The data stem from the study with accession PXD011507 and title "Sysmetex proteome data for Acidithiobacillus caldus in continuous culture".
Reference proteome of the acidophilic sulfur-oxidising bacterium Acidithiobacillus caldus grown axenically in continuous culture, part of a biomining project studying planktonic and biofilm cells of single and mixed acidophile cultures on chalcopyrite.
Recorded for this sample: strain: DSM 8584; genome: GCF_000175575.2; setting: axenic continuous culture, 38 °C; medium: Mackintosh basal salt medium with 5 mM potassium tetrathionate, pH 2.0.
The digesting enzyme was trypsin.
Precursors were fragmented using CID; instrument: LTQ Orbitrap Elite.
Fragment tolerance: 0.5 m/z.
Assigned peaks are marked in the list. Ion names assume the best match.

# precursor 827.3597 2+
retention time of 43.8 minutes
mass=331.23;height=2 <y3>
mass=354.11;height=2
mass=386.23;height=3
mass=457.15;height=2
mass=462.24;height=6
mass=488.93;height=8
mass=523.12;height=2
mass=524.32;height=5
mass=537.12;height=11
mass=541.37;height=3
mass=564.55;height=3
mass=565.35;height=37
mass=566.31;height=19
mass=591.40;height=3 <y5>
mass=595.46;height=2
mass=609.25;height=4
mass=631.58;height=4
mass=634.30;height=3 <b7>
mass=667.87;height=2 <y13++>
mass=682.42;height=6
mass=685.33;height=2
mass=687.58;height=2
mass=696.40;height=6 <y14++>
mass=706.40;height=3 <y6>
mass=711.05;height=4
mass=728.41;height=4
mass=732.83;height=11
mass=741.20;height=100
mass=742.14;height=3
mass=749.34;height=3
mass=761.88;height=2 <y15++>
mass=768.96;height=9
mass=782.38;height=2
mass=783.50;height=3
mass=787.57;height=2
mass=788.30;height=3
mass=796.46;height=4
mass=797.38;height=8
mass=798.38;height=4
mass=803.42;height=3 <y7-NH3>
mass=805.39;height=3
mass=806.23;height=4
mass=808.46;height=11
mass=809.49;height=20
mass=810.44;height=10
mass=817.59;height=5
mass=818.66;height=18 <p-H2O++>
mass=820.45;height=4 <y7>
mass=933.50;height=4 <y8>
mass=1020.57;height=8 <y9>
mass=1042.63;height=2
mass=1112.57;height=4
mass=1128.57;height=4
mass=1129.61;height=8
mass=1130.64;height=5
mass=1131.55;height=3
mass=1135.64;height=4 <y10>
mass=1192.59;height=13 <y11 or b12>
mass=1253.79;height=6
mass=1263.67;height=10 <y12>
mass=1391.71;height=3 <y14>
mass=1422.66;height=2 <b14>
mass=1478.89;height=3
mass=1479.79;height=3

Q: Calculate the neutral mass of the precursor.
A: The calculation (m/z − 1.00728) × 2 returns 1652.705 Da.

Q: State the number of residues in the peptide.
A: 16 residues.

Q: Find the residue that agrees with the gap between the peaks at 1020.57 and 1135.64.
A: Observed difference: 115.07. Matching residue: aspartate (D). Residue mass: 115.03.

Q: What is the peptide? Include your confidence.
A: MMGAAGDSLNDEMVGR (prob. 99%)